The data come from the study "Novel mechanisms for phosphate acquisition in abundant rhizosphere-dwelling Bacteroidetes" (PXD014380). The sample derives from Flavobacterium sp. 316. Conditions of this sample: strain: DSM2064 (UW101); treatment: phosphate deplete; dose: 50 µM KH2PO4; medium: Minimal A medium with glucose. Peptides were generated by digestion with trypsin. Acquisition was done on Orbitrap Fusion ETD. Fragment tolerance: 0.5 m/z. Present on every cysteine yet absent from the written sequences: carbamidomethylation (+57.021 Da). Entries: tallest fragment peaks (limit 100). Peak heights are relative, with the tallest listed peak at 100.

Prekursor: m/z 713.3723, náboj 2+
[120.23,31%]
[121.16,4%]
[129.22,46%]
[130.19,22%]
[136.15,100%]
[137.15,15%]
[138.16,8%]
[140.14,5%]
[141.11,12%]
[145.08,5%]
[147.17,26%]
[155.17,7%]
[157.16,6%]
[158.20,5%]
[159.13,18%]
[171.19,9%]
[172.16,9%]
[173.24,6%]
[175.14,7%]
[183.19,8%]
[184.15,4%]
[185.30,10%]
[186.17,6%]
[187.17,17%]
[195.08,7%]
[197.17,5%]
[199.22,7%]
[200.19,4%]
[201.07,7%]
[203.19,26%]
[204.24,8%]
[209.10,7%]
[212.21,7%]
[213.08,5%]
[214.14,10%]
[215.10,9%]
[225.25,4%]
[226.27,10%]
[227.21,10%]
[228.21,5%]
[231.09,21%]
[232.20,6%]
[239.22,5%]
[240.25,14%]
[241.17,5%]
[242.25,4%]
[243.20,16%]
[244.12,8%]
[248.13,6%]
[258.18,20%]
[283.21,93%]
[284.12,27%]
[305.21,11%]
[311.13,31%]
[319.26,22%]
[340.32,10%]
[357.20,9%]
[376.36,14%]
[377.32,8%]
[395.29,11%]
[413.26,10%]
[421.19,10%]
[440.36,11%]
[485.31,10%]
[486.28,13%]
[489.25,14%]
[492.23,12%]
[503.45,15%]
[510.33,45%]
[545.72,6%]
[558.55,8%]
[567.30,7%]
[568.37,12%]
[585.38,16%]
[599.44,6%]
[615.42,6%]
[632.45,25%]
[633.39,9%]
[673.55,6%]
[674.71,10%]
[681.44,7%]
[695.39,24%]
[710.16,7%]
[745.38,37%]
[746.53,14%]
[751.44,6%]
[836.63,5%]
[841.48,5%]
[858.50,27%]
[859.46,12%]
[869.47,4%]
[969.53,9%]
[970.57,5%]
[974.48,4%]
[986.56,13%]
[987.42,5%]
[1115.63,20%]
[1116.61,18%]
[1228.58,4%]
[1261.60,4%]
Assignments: 147.17 [y1 +K], 503.45 [y4 +NNK], 632.45 [y5 +E], 745.38 [y6 +L], 858.50 [y7 +L], 986.56 [y8 +Q], 1115.63 [y9 +E], 558.55 [y9^2], 311.13 [b2 +FY], 568.37 [b4 +EQ], 681.44 [b5 +L], 129.22 [y1-H2O], 258.18 [y2-NH3], 485.31 [y4-H2O], 486.28 [y4-NH3], 615.42 [y5-NH3], 841.48 [y7-NH3], 969.53 [y8-NH3], 283.21 [a2], 136.15 [imm Y], 633.39 [y5+i], 746.53 [y6+i], 859.46 [y7+i], 970.57 [y8-NH3+i], 987.42 [y8+i], 1116.61 [y9+i]
Leading candidate: FYEQLLENNKK, probability 0.99
Modified residues: none
Elemental formula: C65H100N16O20
Monoisotopic mass: 1424.7300 Da
Error: +0.0 ppm
Bonds covered: 7 of 10
Residues the ladder does not order: F1-Y2, N8-K10